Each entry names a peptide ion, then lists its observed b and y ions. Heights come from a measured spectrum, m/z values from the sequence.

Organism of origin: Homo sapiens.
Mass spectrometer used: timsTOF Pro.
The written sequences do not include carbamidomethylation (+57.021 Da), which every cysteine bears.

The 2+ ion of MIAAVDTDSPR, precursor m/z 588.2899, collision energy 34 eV
245.132 182 b2
272.172 109 y2
316.169 132 b3
359.204 218 y3
387.206 193 b4
474.231 166 y4
486.274 80 b5
575.278 300 y5
690.305 627 y6
789.374 227 y7
860.411 156 y8
931.448 999 y9
1044.532 59 y10

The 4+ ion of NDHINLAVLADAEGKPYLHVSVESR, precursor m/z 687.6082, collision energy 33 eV
354.177 366 b6^2
367.136 253 b3
389.696 403 b7^2
480.220 226 b4
490.262 249 y4
495.772 143 b9^2
577.294 494 y5
588.804 520 b11^2
593.814 449 y10^2
594.263 275 b5
657.862 494 y11^2
676.362 422 y6
686.373 475 y12^2
707.347 90 b6
717.355 155 b14^2
778.384 309 b7
781.402 324 b15^2
786.412 999 y14^2
813.421 234 y7
843.926 626 y15^2
877.453 377 b8
879.444 373 y16^2
911.460 294 b17^2
935.987 260 y17^2
985.521 445 y18^2
990.537 434 b9
1089.569 260 y9
1186.621 189 y10
1433.702 124 b14

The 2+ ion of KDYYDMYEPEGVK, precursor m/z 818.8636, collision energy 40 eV
244.129 674 b2
407.193 470 b3
529.298 480 y5
570.256 709 b4
658.341 465 y6
685.283 240 b5
816.323 415 b6
821.404 215 y7
952.444 999 y8
979.387 315 b7
1067.471 230 y9
1108.429 335 b8
1230.535 345 y10
1391.546 255 b11
1393.598 460 y11

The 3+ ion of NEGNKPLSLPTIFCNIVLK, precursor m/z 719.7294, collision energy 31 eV
359.265 438 y3
586.392 493 y5
602.842 540 y10^2
632.848 999 b12^2
746.423 479 y6
893.491 376 y7
953.505 410 b9
1006.575 883 y8
1050.558 431 b10
1107.623 725 y9
1204.676 513 y10

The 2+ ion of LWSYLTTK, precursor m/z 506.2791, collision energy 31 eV
349.208 999 y3
462.292 336 y4
625.356 47 y5
712.388 714 y6
764.398 564 b6
898.467 326 y7

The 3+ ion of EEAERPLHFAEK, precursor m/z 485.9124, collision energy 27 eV
347.193 626 y3
413.209 999 b7^2
459.172 571 b4
494.261 428 y4
563.804 609 y9^2
599.322 543 y10^2
631.320 148 y5
655.312 527 b11^2
712.326 346 b6
825.410 176 b7
841.457 758 y7

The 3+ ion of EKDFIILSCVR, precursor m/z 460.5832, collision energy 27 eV
430.755 523 y7^2
434.218 412 y3
521.250 544 y4
633.324 380 b5
634.334 999 y5
746.408 143 b6
747.418 423 y6

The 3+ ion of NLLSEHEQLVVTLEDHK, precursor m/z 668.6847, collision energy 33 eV
341.218 647 b3
399.199 935 y3
476.230 959 b8^2
528.241 616 y4
582.306 368 b10^2
641.325 503 y5
655.851 999 y11^2
694.352 871 b6
742.373 576 y6
823.394 703 b7
832.418 551 y14^2
841.441 887 y7
888.960 767 y15^2
940.510 160 y8
951.453 799 b8
1064.537 631 b9
1163.605 368 b10
1310.695 512 y11

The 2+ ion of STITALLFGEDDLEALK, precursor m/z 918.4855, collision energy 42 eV
403.219 490 b4
460.277 324 y4
474.256 529 b5
587.340 450 b6
688.388 860 y6
700.424 509 b7
803.415 443 y7
847.492 337 b8
932.457 324 y8
989.479 999 y9
1136.547 648 y10
1249.631 463 y11
1362.715 271 y12
1534.800 265 y14

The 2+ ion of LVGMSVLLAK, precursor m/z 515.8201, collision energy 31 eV
270.181 531 b3
331.234 576 y3
444.318 461 y4
488.254 961 b5
543.386 430 y5
630.419 790 y6
761.459 259 y7
818.480 999 y8
917.549 202 y9

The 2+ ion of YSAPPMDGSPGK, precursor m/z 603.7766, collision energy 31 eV
560.267 719 y6
691.308 847 y7
788.361 626 y8
885.413 847 y9
956.451 999 y10